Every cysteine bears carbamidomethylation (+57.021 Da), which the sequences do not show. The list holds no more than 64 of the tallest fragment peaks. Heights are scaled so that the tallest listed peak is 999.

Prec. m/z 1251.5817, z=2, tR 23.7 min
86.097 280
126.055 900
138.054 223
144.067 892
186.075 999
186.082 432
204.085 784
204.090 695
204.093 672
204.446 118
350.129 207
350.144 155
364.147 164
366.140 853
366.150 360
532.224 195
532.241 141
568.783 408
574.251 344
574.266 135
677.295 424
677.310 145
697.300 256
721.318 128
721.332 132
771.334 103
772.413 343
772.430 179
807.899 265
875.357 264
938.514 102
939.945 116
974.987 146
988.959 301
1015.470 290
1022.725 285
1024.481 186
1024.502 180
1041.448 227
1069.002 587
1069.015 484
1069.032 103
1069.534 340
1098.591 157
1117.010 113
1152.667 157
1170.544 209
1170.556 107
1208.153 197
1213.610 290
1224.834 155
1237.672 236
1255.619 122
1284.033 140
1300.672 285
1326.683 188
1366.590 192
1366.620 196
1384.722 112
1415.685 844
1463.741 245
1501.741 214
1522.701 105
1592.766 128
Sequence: unidentified
Observed mass: 2501.149 Da

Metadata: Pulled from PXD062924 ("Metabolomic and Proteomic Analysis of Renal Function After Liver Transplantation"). Sample from Homo sapiens. Serum digested with EasyPep kit; pooled serum depleted of HSA/immunoglobulin; reversed-phase AdvanceBio peptide mapping column, 0.1% formic acid/acetonitrile 51 min gradient; Agilent Q-TOF 6546, positive ESI, iterative MS/MS on pooled sample. Recorded for this sample: run type: pooled QC; method: iterative MS/MS, 8 µl injection, HSA/immunoglobulin depleted. The proteins were cleaved with trypsin. Acquired with CID fragmentation.